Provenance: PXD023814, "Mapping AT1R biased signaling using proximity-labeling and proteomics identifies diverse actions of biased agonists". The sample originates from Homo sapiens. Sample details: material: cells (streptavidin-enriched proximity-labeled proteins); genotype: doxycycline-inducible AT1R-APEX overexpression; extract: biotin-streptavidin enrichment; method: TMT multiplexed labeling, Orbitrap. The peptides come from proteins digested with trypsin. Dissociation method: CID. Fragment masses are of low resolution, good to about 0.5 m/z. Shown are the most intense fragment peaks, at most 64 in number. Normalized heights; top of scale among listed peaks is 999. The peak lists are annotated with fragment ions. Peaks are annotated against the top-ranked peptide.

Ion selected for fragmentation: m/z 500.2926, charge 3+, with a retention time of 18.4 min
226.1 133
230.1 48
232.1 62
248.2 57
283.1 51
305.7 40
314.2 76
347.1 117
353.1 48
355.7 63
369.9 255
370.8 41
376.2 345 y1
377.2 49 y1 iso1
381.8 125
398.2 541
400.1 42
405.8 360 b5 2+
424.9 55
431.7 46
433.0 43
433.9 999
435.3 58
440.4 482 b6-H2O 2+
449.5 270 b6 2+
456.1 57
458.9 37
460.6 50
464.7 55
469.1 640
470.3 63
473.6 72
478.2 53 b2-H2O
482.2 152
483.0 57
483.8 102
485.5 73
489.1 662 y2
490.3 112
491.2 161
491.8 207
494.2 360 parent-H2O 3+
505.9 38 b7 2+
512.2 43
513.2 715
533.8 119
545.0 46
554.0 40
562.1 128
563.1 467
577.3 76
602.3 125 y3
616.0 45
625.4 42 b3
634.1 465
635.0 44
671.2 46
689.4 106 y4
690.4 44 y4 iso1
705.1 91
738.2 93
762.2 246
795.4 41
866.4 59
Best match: (+229.16)-EHENASILK(+229.16) (high)
Modified residues: a TMT 6/10/11-plex tag on the N-terminus and a TMT 6/10/11-plex tag on K9; Calculated mass: 1497.8557 Da; Precursor mass error: +0.2 ppm; Matched intensity: 28%; Backbone bonds with an ion: 5 of 8; Protein's organism: Homo sapiens; Neutral mass: 1497.856 Da